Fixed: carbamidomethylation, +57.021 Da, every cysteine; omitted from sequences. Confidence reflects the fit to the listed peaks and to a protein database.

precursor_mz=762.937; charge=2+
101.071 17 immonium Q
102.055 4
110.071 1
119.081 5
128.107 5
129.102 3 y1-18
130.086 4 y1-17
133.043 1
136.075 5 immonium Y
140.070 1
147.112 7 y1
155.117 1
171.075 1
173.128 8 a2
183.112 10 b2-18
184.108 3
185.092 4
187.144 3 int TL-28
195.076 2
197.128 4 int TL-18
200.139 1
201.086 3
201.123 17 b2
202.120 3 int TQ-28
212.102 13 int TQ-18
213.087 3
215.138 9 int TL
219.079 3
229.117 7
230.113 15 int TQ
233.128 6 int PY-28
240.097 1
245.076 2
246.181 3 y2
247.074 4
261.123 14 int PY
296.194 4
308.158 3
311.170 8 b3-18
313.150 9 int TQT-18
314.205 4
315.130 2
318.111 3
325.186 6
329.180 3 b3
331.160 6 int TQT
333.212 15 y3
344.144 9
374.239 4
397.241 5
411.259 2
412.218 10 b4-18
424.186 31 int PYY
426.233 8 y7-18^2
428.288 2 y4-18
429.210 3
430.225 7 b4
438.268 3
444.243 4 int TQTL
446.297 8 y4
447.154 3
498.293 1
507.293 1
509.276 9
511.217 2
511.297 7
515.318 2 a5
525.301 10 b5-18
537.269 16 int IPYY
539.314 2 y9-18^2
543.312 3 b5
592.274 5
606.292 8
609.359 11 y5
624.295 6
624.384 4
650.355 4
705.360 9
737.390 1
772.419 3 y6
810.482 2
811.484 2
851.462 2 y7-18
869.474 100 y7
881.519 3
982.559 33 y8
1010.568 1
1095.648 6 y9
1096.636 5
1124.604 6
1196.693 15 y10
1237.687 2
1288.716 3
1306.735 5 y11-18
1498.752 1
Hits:
  VTQTLIPYYISVK (prob. 99%)
PTMs: none
Formula: C73H117N15O20
Monoisotopic mass: 1523.8599 Da
Explained intensity: 71%
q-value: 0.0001
Species: Homo sapiens
Neutral mass: 1523.859 Da
Order taken from the database: V1-T2

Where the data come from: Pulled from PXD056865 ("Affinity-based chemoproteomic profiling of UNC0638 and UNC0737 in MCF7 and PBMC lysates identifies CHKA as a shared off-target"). The sample was prepared from Homo sapiens. Digestion was done with trypsin. Acquired on Q Exactive. These are deconvoluted peaks, so an ion of higher charge, the precursor included, can appear at its 1+ m/z.